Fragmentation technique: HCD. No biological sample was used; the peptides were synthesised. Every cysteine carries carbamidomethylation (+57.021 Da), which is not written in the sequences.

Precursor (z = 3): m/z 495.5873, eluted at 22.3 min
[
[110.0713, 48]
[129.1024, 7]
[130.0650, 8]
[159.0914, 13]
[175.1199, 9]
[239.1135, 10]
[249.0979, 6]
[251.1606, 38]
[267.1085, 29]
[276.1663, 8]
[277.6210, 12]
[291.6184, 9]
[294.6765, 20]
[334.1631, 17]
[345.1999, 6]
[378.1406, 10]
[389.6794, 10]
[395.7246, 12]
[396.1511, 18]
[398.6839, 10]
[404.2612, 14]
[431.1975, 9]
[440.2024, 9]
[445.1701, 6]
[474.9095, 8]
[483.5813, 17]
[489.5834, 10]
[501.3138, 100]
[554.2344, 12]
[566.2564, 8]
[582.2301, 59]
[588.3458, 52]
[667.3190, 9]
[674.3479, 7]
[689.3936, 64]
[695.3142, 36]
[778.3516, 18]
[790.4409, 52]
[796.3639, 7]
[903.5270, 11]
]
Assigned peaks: y4 (501.3138), y6 (689.3936), b4 (582.2301), y5 (588.3458), y7 (790.4409), immonium H (110.0713), y4²⁺ (251.1606), b5 (695.3142), b2 (267.1085), y5²⁺ (294.6765), b6-H2O (778.3516), b3 (396.1511), y3 (404.2612), immonium W (159.0914), y7²⁺ (395.7246), a4 (554.2344), y8 (903.5270), precursor-H2O³⁺ (489.5834), b6²⁺ (398.6839), a2 (239.1135), b3-H2O (378.1406), b6-H2O²⁺ (389.6794), b7-H2O²⁺ (440.2024), a5 (667.3190), y1 (175.1199), b4²⁺ (291.6184), y2 (276.1663), b6 (796.3639), y11²⁺ (674.3479), b2-H2O (249.0979), int(EEW) (445.1701), y6²⁺ (345.1999)
Suggested sequence: HEEWLTTSPKTR
How sure: firm
Precursor error: -1.3 ppm | Share of listed intensity explained: 89% | Precursor neutral mass: 1483.740 Da | Residues whose order the peaks leave open: none